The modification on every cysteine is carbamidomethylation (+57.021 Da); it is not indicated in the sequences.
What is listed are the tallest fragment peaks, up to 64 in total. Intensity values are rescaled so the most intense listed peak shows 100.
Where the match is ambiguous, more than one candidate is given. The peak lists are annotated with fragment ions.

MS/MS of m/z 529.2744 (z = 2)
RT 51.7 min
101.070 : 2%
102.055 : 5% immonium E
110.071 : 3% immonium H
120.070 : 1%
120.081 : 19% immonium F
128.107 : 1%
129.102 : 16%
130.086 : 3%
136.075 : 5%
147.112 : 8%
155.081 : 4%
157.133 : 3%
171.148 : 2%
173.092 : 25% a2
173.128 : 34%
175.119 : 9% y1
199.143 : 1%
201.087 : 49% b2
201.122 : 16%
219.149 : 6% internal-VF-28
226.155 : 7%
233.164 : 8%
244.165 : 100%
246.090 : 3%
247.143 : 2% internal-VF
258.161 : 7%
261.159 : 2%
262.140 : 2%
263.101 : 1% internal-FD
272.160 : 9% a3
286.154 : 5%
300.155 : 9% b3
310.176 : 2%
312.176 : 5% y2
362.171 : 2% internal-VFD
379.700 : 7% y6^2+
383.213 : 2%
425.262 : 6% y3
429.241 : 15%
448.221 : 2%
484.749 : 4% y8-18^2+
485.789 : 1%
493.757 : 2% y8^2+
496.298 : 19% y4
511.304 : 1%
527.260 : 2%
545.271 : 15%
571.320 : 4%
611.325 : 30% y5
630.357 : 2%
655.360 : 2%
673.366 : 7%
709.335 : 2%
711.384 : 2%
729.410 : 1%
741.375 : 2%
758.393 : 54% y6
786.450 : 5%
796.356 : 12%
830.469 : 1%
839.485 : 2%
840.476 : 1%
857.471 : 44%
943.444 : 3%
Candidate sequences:
#1 AEVFDALHR: 99%
Mods: none
Molecular formula: C47H72N14O14
Calculated mass: 1056.5352 Da
Precursor error: -0.9 ppm
Explained intensity: 43%
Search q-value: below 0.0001
Organism: Bacteroides intestinalis
Precursor neutral mass: 1056.534 Da
Probably mixed in: SIAIKPWDK (2+, m/z 529.30): 147.11 y1; 201.12 b2; 262.14 y2; 448.22 y3; 545.27 y4; 673.37 y5; 786.45 y6

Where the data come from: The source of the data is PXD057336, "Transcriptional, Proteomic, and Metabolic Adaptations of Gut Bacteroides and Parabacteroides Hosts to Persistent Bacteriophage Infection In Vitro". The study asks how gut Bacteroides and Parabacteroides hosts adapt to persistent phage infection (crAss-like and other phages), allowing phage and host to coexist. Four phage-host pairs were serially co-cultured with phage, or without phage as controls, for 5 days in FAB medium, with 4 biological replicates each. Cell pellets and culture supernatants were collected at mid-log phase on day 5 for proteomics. Proteins were proteolysed with trypsin. Spectra were recorded on Orbitrap Exploris 480 using HCD fragmentation.